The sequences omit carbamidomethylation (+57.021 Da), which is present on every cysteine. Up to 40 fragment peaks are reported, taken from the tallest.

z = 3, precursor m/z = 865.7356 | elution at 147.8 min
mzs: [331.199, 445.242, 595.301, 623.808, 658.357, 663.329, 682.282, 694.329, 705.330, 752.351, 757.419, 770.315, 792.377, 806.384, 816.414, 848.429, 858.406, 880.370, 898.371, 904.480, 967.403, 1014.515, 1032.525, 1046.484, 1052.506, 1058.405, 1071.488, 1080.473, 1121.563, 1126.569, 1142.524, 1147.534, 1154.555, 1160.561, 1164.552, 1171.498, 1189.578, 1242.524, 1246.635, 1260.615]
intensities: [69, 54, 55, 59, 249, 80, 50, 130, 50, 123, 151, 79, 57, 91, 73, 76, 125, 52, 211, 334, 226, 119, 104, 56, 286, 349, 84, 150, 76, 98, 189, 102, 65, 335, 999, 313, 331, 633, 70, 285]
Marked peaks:
- 1242.52: b11
- 1058.41: b9
- 904.48: y9
- 1171.50: b10
- 658.36: y7
- 898.37: b8
- 757.42: y8
- 770.32: b7
- 331.20: y3
- 445.24: y4
- 880.37: b8-H2O
Candidates, best first:
1) [Gln->pyro-Glu]-QGSFHTEQCLAYGTQFVGGVNPSK [90%]
PTMs: cyclisation to pyroglutamate on the N-terminus; Elemental formula: C114H167N31O37S; Explained intensity: 35%; Cleavages seen: 10 of 23; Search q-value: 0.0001; Protein match: Succinate--CoA ligase [ADP-forming] subunit alpha, mitochondrial (BN1205_084010, B9PTH6); Residues whose order the peaks leave open: Q1-E7, Y12-Q15, G18-V20, P22-K24

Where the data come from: The study covers Homo sapiens and Toxoplasma gondii RH. Experimental condition: strain: RH AP2XII-1 mAID / AP2XI-2 mAID; material: infected human foreskin fibroblast cells; genotype: AP2XII-1 and AP2XI-2 conditional double knockdown (auxin-inducible degron); treatment: indole-3-acetic acid (AP2 depletion); time: 48 h; medium: DMEM with 10% fetal bovine serum. The digesting enzyme was trypsin. The measurements were made on Q Exactive HF.